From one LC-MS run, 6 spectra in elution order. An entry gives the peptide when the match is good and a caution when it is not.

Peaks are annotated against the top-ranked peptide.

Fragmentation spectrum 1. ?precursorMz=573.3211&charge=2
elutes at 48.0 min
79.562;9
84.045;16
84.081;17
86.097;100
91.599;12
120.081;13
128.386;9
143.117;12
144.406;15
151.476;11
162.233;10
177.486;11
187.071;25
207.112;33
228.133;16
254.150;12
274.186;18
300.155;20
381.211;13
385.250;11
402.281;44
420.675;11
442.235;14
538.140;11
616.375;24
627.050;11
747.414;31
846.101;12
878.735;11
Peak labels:
ion	m/z
immonium L/I	86.097
y3	402.281
y6	747.414
b2	187.071
y5	616.375
b3	300.155
immonium K-NH3	84.081
immonium E-H2O	84.045
b4-H2O	381.211
y3-NH3	385.250
Likeliest peptide: EGLVMVDVRK
Probability correct: 0.99
PTMs: none
Mass error: +0.2 ppm
Share of listed intensity explained: 54%
Organism: Sparus aurata
Neutral mass: 1144.628 Da
Order not fixed by the main ion series: E1-G2, V6-D7, V8-K10

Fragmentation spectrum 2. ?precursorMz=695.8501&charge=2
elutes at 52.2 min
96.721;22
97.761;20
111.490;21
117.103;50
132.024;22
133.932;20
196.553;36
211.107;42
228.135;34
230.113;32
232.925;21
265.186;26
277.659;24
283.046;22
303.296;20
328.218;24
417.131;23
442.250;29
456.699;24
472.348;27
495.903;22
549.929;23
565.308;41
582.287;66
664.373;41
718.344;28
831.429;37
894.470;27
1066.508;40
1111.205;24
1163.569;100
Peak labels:
ion	m/z
y11	1163.569
y11²⁺	582.287
b2-NH3	211.107
y5	565.308
y6	664.373
y10	1066.508
b2	228.135
y8	894.470
Likeliest peptide: VQPGDTEVAGYVR
Probability correct: 0.90
PTMs: none
Mass error: -2.3 ppm
Share of listed intensity explained: 40%
Organism: Sparus aurata
Neutral mass: 1389.686 Da
Order not fixed by the main ion series: V1-Q2, G4-D5, T6-E7, A9-R13

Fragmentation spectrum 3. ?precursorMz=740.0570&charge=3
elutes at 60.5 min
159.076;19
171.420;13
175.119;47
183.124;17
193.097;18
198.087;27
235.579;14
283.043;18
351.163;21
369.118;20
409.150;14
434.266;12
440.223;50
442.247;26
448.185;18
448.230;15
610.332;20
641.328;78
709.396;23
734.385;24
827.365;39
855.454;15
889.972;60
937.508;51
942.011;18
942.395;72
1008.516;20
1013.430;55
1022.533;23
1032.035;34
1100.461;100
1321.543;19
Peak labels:
ion	m/z
y11²⁺	641.328
y16²⁺	889.972
b9	937.508
b4	440.223
y1	175.119
prec-NH3³⁺	734.385
b19²⁺	1022.533
b7	709.396
b6	610.332
Likeliest peptide: RAPDAVVIDSTTRDQAALYR
Probability correct: 0.90
PTMs: none
Mass error: -0.5 ppm
Share of listed intensity explained: 38%
Organism: Sparus aurata
Neutral mass: 2217.149 Da
Order not fixed by the main ion series: R1-D4, A5-V6, I8-D9, S10-Y19
Probable co-eluting peptide: GTGYSADSYEWSR/2 at m/z 739.81, with b2 159.076, y3 448.230, y6 827.365, y7 942.395, y8 1013.430, y9 1100.461

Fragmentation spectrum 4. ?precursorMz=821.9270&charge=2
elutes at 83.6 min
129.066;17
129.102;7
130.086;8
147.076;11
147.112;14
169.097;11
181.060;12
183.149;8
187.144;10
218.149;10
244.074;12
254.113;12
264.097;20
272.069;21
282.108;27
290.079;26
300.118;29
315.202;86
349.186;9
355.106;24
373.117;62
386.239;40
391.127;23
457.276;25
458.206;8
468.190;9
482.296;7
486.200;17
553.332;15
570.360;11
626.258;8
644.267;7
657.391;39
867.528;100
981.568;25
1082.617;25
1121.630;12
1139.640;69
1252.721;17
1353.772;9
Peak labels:
ion	m/z
y9	867.528
y3	315.202
y12	1139.640
b3-H2O	373.117
y4	386.239
y7	657.391
b2	290.079
y5	457.276
y11	1082.617
y10	981.568
b3	391.127
b2-H2O	272.069
b4-H2O	486.200
y13	1252.721
y6-NH3	553.332
y1	147.112
y12-H2O	1121.630
y6	570.360
int AP	169.097
y2	218.149
y14	1353.772
y1-NH3	130.086
b6-H2O	644.267
y1-H2O	129.102
int PISLA	482.296
Likeliest peptide: EC[Carbamidomethyl]TLGTNPISLAAPAK
Probability correct: 0.99
PTMs: carbamidomethylation on C2
Mass error: -0.1 ppm
Share of listed intensity explained: 76%
Organism: Sparus aurata
Neutral mass: 1641.839 Da
Order not fixed by the main ion series: E1-C2, P8-I9

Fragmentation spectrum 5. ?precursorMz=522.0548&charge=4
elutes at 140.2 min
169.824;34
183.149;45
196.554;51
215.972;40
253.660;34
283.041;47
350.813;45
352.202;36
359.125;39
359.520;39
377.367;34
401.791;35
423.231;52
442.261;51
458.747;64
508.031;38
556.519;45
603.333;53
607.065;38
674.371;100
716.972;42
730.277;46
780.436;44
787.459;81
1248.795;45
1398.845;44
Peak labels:
ion	m/z
y5	674.371
y6	787.459
y4	603.333
Likeliest peptide: LGLPPILTHADAVLANWRK
Probability correct: 0.60
Neutral mass: 2084.190 Da

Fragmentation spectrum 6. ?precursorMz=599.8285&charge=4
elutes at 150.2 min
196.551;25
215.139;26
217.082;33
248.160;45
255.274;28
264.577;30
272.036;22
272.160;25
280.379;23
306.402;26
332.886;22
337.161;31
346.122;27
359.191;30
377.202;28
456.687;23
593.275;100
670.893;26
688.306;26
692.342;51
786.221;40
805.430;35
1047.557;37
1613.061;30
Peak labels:
ion	m/z
y5	593.275
y6	692.342
y2	248.160
y9	1047.557
y7	805.430
int SE	217.082
int AQH	337.161
y3-H2O	359.191
y3	377.202
int TDE	346.122
int TI	215.139
b3	272.160
Likeliest peptide: LGTITVSEVAQHILELVTDETK
Probability correct: 0.90
PTMs: none
Mass error: +0.1 ppm
Share of listed intensity explained: 59%
Organism: Sparus aurata
Neutral mass: 2395.285 Da
Order not fixed by the main ion series: L1-T3, I4-I13, L14-E15, T18-D19, T21-K22

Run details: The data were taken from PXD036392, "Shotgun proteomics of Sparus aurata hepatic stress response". Sampled organism(s): Sparus aurata. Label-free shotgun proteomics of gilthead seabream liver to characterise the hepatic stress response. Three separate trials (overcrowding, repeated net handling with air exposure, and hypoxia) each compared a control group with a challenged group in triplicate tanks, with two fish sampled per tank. Sample conditions: material: liver; trial: overcrowding; time: 54 days. Enzyme used for proteolysis: trypsin. Measured on Q Exactive.